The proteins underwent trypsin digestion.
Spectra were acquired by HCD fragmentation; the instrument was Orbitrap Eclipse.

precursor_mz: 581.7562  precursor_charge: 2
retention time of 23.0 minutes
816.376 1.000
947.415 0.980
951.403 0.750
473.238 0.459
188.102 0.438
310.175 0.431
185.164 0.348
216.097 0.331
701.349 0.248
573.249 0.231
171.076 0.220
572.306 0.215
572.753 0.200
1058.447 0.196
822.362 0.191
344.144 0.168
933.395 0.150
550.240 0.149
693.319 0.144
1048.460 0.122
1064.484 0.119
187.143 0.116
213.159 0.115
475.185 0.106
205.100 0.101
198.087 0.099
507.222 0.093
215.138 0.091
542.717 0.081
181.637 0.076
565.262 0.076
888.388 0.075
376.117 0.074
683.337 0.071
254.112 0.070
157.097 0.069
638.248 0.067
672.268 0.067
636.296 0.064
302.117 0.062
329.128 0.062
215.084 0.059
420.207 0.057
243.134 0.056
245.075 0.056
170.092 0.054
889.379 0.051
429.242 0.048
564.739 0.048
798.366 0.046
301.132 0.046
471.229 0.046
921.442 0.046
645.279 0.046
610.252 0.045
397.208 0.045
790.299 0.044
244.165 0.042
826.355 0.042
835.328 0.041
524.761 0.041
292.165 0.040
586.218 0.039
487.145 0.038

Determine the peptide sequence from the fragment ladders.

A neutral mass of 1161.498 Da follows from the precursor at m/z 581.7562 with charge 2+.

Beginning at water plus a proton (19.018), read the y ions from the C-terminus:
y2 310.175: +291.157 = a gap (could be K + Y, in either order)
y3 473.238: +163.063 = Y
y4 572.306: +99.068 = V
y5 701.349: +129.043 = E
y6 816.376: +115.027 = D
y7 947.415: +131.039 = M
y8 1048.460: +101.045 = T
Last y ion to whole peptide (MH+): 114.05 = N

Together the steps give NTMDEVY<291.157>, with each open stretch written as its mass.

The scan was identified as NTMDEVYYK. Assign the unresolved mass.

291.157 = YK (calculated 291.158)
Calculated mass 1161.501 Da; observed 1161.498 Da.

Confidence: 99%
Ion assignments: 310.175 is y2, 473.238 is y3, 572.306 is y4, 701.349 is y5, 816.376 is y6, 947.415 is y7, 1048.460 is y8, 216.097 is b2, 292.165 is y2-H2O, 683.337 is y5-H2O, 798.366 is y6-H2O, 198.087 is b2-H2O, 329.128 is b3-H2O, 672.268 is b6-H2O, 835.328 is b7-H2O, 188.102 is a2, 572.753 is parent-H2O++, 245.075 is internal-DE, 344.144 is internal-DEV, 376.117 is internal-MDE, 475.185 is internal-MDEV, 573.249 is parent-H2O++ 13C
Likely interfering peptide: VIEEWSTGDK (2+, m/z 582.28): 213.159 is b2, 420.207 is y4, 693.319 is y6, 822.362 is y7, 951.403 is y8, 1064.484 is y9